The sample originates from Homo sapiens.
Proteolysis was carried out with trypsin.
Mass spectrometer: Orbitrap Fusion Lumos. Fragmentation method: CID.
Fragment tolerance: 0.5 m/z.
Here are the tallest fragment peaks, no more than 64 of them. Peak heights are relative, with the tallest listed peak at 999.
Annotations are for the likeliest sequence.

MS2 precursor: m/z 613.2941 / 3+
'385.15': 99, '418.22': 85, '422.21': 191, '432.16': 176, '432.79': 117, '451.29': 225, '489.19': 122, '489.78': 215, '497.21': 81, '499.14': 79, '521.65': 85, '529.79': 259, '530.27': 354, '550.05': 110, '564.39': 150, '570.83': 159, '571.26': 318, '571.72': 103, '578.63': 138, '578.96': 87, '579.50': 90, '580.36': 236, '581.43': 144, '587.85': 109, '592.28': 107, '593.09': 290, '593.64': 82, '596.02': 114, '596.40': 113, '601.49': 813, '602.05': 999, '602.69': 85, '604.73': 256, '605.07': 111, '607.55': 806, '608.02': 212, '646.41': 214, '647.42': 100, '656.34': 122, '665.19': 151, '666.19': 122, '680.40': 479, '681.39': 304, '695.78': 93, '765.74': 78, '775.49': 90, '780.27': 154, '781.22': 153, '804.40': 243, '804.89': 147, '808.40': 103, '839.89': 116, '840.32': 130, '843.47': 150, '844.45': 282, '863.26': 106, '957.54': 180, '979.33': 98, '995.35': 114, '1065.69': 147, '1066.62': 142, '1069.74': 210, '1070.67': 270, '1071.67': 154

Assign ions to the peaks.
665.19 is y5; 780.27 is y6; 995.35 is y8; 418.22 is b1; 680.40 is b3; 843.47 is b4; 957.54 is b5; 530.27 is b6²⁺; 432.16 is y3-NH3 or y7-H2O²⁺; 607.55 is p-H2O³⁺

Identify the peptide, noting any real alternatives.
[TMTpro]-LYVYNTDTDNC[Carbamidomethyl]R (confident)

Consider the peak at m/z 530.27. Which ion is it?
The ion b6²⁺ accounts for m/z 530.27: the first 6 residues (LYVYNT), charge 2+.

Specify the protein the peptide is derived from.
Golgi reassembly-stacking protein 2 (GORASP2, Q9H8Y8), residues 163 to 174.